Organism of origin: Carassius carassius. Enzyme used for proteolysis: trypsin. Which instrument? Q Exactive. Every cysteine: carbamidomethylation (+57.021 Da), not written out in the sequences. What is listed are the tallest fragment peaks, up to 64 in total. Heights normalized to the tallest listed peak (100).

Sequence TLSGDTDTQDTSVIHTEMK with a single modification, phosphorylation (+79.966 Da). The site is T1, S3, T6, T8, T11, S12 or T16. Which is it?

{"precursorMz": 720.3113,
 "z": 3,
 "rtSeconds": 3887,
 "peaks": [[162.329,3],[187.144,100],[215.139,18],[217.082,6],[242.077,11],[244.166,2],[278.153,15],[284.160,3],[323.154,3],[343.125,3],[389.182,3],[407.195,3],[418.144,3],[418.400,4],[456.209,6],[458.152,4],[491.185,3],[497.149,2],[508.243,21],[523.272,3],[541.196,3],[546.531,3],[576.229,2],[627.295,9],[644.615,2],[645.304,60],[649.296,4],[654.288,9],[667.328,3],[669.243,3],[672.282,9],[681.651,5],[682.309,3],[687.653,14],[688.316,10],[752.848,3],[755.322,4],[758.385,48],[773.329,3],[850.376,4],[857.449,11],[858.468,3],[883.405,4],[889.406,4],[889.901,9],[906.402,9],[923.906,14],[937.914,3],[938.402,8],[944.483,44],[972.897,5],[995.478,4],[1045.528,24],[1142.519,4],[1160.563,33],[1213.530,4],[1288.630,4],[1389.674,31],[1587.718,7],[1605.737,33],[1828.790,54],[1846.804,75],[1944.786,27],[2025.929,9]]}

Ion evidence (b2 at 215.139, y17^2 at 972.897 and y17 at 1944.786) fits S3, not T1. ion(s): y16^2 at 889.406 and y14 at 1605.737 | fits: S3 | does not fit: T6. A modification at S3 accounts for y16^2 at 889.406, y12 at 1389.674 and y14 at 1605.737, whereas one at T8 does not. Answer: S3 (TLS[+79.9663]GDTDTQDTSVIHTEMK).

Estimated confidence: 98%
Peak annotations: a2 187.144, y17-H3PO4 1846.804, y5 645.304, y6 758.385, y8 944.483, y10 1160.563, y14 1605.737, y12 1389.674, y17 1944.786, y9 1045.528, y4 508.243, b2 215.139, y2 278.153, prec-H3PO4^3 687.653, y17-H3PO4^2 923.906, y7 857.449, y5-H2O 627.295, b7-H3PO4 672.282, y14-H2O 1587.718, int. DT 217.082, b5-H3PO4 456.209, y17^2 972.897, y11 1288.630, y16^2 889.406, y5^2 323.154, b8-H3PO4 773.329, b3-H3PO4 284.160, y3-H2O 389.182, y3 407.195, y9^2 523.272, y13^2 752.848